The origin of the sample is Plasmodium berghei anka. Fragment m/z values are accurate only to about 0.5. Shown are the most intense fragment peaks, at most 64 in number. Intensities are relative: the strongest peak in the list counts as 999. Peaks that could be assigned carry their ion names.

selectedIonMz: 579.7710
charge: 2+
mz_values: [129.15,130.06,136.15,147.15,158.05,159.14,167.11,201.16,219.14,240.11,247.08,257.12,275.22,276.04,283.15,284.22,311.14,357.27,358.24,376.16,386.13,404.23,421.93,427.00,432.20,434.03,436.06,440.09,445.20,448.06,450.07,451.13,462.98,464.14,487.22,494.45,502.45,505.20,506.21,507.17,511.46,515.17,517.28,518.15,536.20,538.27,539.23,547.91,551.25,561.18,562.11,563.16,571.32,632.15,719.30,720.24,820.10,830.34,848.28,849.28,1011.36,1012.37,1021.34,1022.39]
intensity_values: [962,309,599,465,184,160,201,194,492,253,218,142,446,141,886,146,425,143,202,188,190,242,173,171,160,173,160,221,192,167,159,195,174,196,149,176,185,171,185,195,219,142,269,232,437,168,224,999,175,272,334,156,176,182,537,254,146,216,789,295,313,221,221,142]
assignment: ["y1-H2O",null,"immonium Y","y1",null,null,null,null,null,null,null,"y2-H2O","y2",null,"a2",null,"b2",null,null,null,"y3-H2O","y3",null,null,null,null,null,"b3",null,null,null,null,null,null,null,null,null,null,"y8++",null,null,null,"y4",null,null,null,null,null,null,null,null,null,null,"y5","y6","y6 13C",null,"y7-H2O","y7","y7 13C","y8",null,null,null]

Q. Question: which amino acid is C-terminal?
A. K (lysine).

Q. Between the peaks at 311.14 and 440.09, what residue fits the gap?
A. A residue mass of 129.04, that of glutamate (E), matches the observed gap of 128.95.

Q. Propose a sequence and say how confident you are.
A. M[Oxidation]YESDIEKK
Posterior probability: 0.99

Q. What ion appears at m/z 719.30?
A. The peak at m/z 719.30 is y6: the last 6 residues (SDIEKK), charge 1+.

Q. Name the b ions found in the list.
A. b2 and b3.

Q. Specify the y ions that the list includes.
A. y1, y2, y3, y4, y5, y6, y7 and y8.